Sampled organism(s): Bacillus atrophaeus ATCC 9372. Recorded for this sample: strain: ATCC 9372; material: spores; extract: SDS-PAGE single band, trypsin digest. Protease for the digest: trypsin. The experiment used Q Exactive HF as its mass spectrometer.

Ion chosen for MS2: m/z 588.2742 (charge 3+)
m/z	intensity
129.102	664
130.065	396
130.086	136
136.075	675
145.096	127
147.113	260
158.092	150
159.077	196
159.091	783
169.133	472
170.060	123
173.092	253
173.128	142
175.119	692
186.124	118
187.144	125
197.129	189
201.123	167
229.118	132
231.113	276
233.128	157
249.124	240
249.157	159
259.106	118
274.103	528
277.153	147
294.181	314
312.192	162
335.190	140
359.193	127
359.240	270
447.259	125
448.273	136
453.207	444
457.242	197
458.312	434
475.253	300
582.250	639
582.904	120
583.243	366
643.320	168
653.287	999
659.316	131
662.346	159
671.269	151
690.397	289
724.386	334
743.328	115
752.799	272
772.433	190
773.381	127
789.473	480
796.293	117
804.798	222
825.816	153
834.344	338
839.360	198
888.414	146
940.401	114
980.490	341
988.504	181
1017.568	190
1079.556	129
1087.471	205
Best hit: EFGDKVFTWAEYDR - confident
Monoisotopic mass: 1761.7999 Da; Error: +0.5 ppm; Share of listed intensity explained: 32%; Bond coverage: 7 of 13; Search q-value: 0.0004; Protein match: Isocitrate dehydrogenase [NADP] (BATR1942_12350, A0ABM5M049); Residues: 243-256; Measured neutral mass: 1761.801 Da; Residues whose order the peaks leave open: E1-V6, Y12-D13
Labelled peaks: 136.08 (imm Y), 158.09 (y(1)-NH3+), 159.09 (imm W), 175.12 (y(1)+), 249.12 (a(2)+), 259.11 (b(2)-H2O+), 453.21 (y(3)+), 582.25 (y(4)+), 653.29 (y(5)+), 659.32 (b(6)-NH3+), 839.36 (y(6)+), 940.40 (y(7)+), 1087.47 (y(8)+)
Another precursor seems to contribute: TGDIVEILTSK/2 at m/z 588.33, with 147.11 (y(1)+), 159.08 (b(2)+), 274.10 (b(3)+), 335.19 (y(3)+), 448.27 (y(4)+), 690.40 (y(6)+), 789.47 (y(7)+)